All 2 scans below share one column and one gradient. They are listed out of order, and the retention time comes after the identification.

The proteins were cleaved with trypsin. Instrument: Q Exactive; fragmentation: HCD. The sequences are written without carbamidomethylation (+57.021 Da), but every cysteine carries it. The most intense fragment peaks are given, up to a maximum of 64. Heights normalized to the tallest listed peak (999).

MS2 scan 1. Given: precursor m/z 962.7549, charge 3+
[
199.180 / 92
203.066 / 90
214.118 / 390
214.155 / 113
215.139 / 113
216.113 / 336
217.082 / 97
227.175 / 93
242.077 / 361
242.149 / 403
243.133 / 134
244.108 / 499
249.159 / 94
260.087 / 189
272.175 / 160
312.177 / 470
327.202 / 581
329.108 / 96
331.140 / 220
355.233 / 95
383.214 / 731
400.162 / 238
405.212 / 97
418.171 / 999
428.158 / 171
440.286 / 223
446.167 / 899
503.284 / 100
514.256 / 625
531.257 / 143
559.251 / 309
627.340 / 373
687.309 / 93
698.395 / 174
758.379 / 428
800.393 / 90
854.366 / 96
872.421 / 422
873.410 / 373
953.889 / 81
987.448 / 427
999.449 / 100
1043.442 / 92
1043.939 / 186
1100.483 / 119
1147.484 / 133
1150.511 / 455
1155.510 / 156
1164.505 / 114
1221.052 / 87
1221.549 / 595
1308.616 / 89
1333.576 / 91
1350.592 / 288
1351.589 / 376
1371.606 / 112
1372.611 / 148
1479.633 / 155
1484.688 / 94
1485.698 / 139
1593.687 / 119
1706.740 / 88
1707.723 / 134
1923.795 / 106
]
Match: DSGWIQLYSENNQ(deam)EAYDNMLMAHR
Posterior probability: 90%
Close rivals: DSGWIQLYSENN(deam)QEAYDNMLMAHR (prob. 5%)
Assigned peaks (first sequence): 203.066 b2; 214.155 internal IQ-28; 216.113 internal GW-28; 217.082 internal SE; 242.077 b3-18; 242.149 internal IQ; 244.108 internal GW; 260.087 b3; 312.177 y2; 331.140 internal SGW; 355.233 internal IQL; 383.214 y3; 405.212 internal QLY; 418.171 a4; 428.158 b4-18; 446.167 b4; 514.256 y4; 531.257 a5; 559.251 b5; 627.340 y5; 687.309 b6; 758.379 y6; 800.393 b7; 854.366 y14^2; 872.421 y7; 953.889 y16-17^2; 987.448 y8; 1043.939 y17^2; 1100.483 y18^2; 1150.511 y9; 1164.505 y19^2; 1221.052 y20^2; 1221.549 y10; 1333.576 y11-17; 1350.592 y11; 1351.589 y11+i; 1479.633 y12; 1593.687 y13; 1707.723 y14; 1923.795 y16
Eluted at 41.2 min

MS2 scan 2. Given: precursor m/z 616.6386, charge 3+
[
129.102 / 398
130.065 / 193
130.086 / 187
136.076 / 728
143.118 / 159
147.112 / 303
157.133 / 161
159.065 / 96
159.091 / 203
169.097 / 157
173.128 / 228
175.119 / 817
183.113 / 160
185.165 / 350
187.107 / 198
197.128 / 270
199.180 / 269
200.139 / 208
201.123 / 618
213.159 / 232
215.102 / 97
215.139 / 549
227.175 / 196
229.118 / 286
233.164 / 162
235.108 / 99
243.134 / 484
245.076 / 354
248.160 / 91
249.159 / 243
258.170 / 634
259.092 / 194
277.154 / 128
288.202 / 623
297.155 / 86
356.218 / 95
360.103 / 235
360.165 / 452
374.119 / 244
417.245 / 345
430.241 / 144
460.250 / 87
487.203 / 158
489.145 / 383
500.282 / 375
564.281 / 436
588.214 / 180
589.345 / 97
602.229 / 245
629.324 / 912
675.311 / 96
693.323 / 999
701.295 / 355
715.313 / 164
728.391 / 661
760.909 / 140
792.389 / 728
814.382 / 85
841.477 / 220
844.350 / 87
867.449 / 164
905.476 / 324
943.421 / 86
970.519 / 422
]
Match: VDDEELLELVEM(ox)EIR
Posterior probability: 99%
Assigned peaks: 175.119 y1; 187.107 a2; 215.102 b2; 288.202 y2; 356.218 internal ELL; 360.103 internal DDE; 374.119 internal DEE; 417.245 y3; 487.203 internal DEEL; 489.145 internal DDEE; 500.282 y4-64; 564.281 y4; 588.214 b5; 629.324 y5-64; 675.311 y5-18; 693.323 y5; 701.295 b6; 728.391 y6-64; 792.389 y6; 814.382 b7; 841.477 y7-64; 905.476 y7; 943.421 b8; 970.519 y8-64
Eluted at 59.3 min